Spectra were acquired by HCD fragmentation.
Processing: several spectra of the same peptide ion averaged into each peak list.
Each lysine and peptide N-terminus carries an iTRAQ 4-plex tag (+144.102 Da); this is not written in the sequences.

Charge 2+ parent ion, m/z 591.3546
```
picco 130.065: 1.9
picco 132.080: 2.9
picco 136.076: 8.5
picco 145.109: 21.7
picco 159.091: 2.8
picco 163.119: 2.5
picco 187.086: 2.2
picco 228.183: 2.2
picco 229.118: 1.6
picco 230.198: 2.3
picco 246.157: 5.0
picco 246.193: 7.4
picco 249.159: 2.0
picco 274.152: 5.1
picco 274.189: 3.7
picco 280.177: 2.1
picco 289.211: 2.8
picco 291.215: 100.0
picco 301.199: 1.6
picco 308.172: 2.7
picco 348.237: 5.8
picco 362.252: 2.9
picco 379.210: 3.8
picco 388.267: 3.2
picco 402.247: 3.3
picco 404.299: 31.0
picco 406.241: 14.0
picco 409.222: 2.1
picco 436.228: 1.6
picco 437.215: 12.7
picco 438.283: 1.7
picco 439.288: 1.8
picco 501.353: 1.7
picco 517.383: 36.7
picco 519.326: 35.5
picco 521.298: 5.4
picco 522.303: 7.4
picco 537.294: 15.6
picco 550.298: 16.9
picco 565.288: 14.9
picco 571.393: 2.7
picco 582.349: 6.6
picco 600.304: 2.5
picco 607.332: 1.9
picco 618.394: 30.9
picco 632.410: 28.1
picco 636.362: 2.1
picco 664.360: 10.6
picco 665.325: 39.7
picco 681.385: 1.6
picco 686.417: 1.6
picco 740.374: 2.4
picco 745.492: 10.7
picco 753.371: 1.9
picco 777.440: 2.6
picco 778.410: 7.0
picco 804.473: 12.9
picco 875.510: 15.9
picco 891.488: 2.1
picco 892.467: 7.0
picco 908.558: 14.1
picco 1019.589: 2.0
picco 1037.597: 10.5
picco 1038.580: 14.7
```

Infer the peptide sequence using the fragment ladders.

A precursor at m/z 591.3546 with charge 2+ means a neutral mass of 1180.695 Da.

The y series is read from the C-terminus and starts from water plus a proton (19.018):
y1 291.215: +272.197 = K(+144.10)
y2 404.299: +113.084 = L/I
y3 517.383: +113.084 = L/I
y4 632.410: +115.027 = D
y5 745.492: +113.082 = L/I
y6 908.558: +163.066 = Y
Taking the last y ion from MH+ leaves 273.14 = E with the terminal +144.10

b series, reading in from the N-terminus, initial value a proton (1.007):
b1 274.152: +273.145 = E with the terminal +144.10
b2 437.215: +163.063 = Y
b3 550.298: +113.083 = L/I
b4 665.325: +115.027 = D
b5 778.410: +113.085 = L/I
b6 891.488: +113.078 = L/I
Difference between MH+ less water and the last b ion: 272.20 = K(+144.10)

The matched peptide is EYIDLLK, calculated mass 1180.695 Da. The masses do not tell L from I, so that choice is not read from the ladders.

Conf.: firm
Assigned peaks: 291.215 (y1); 665.325 (b4); 517.383 (y3); 404.299 (y2); 632.410 (y4); 145.109 (intact tag); 550.298 (b3); 908.558 (y6); 437.215 (b2); 745.492 (y5); 136.076 (Imm-Y); 522.303 (a3); 778.410 (b5); 582.349 (prec-H2O(2+)); 274.152 (b1); 246.157 (a1); 274.189 (y1-NH3); 409.222 (a2); 891.488 (b6); 229.118 (int(ID))